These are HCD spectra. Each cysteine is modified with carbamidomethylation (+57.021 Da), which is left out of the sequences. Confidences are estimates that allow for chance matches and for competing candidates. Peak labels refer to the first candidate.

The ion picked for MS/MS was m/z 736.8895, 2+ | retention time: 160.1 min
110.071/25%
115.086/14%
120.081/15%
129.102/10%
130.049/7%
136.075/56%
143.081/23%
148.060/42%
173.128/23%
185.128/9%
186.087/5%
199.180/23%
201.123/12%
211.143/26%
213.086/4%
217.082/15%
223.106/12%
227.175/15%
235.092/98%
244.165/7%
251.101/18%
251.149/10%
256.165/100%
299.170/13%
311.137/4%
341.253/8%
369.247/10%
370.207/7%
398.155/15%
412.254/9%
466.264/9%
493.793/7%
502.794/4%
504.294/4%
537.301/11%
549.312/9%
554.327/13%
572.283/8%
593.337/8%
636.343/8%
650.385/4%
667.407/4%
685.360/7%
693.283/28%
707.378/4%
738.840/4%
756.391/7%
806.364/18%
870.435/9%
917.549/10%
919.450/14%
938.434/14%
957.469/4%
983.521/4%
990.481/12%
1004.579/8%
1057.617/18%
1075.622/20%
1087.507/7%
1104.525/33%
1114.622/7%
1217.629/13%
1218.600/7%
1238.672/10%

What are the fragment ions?
148.060 is y1 +E, 235.092 is y2 +S, 398.155 is y3 +Y, 693.283 is y6 +HSA, 806.364 is y7 +L, 919.450 is y8 +I, 990.481 is y9 +A, 1104.525 is y10 +N, 1217.629 is y11 +L, 143.081 is b2 +AA, 256.165 is b3 +L, 369.247 is b4 +L, 554.327 is b6 +NA, 667.407 is b7 +I, 917.549 is b9 +LH, 1004.579 is b10 +S, 502.794 is b10²⁺, 1075.622 is b11 +A, 1238.672 is b12 +Y, 130.049 is y1-H2O, 217.082 is y2-H2O, 1087.507 is y10-NH3, 466.264 is b5-NH3, 537.301 is b6-NH3, 650.385 is b7-NH3, 493.793 is b10-H2O²⁺, 1057.617 is b11-H2O, 115.086 is a2, 341.253 is a4, 185.128 is internal-AL, 186.087 is internal-NA, 199.180 is internal-LL-CO, 223.106 is internal-YS-CO, 227.175 is internal-LL, 251.101 is internal-YS, 251.149 is internal-LH, 299.170 is internal-LNA, 412.254 is internal-ALLN, 110.071 is imm(H), 136.075 is imm(Y)

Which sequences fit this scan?
#1 AALLNAILHSAYSE (99%)

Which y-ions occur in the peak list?
y1, y2, y3, y6, y7, y8, y9, y10 and y11.

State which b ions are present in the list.
b2, b3, b4, b6, b7, b9, b10, b11 and b12.

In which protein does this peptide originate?
Nucleolar protein 11 (NOL11, Q9H8H0), residues 585 to 598.